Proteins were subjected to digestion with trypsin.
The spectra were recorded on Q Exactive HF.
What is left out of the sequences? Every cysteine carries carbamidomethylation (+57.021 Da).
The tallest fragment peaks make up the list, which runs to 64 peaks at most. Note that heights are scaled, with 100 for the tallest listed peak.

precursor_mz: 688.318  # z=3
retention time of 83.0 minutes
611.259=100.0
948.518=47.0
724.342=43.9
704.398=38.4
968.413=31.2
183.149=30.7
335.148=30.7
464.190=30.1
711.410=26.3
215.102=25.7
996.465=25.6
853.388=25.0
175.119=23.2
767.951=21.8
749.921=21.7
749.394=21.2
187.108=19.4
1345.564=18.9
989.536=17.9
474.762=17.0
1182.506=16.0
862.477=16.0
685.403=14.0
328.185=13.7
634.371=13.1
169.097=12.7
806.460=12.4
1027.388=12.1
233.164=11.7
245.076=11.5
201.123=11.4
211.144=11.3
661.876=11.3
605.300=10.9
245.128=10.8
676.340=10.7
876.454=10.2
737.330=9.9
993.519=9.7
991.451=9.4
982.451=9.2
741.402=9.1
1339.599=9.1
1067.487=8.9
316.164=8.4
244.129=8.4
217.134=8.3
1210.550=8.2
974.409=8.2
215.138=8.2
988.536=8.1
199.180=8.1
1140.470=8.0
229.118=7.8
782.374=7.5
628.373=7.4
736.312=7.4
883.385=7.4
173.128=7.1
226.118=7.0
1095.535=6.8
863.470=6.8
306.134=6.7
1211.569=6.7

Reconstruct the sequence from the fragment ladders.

For the precursor at m/z 688.318 in charge state 3+, the neutral mass is 2061.932 Da.

With water plus a proton (19.018) as the starting point, the y ladder from the C-terminus reads:
y1 175.119: +156.101 = R
y2 335.148: +160.029 = C(+57.02)
y3 464.190: +129.042 = E
y4 611.259: +147.069 = F
y5 724.342: +113.083 = L/I
y6 853.388: +129.046 = E
y7 968.413: +115.025 = D
y8 1067.487: +99.074 = V
y9 1182.506: +115.019 = D
y10 1345.564: +163.058 = Y
How far from the last y ion to MH+? 717.38 = a gap (residues unknown)

Beginning at a proton (1.007), read the b ions from the N-terminus:
b2 215.102: +214.095 = possibly D + V
b3 328.185: +113.083 = L/I
b 996.465: +668.280 = a gap (residues unknown)
b 1095.535: +99.070 = V
b 1210.550: +115.015 = D
b 1339.599: +129.049 = E

Across the two ladders, b 328.185 to the complement of y 1345.564: 390.20 = a gap (residues unknown)

Sequence with mass gaps: [214.095 Da]L[390.20 Da]YDVDELFECR. L stands for leucine or isoleucine, which have the same mass.

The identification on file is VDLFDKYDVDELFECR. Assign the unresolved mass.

The gap of 214.095 is VD, calculated 214.095.
The gap of 390.20 is FDK, calculated 390.190.
Whole peptide: calculated 2061.935 Da, measured 2061.932.

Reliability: almost certain
Peak annotations: y4 (611.259), y5 (724.342), y7 (968.413), y2 (335.148), y3 (464.190), b2 (215.102), b8 (996.465), y6 (853.388), y1 (175.119), a2 (187.108), y10 (1345.564), y9 (1182.506), b3 (328.185), internal-DE (245.076), internal-DL-CO (201.123), y11^2 (737.330), b11 (1339.599), y8 (1067.487), internal-DK (244.129), b10 (1210.550), internal-DL (229.118), b9 (1095.535), y4^2 (306.134)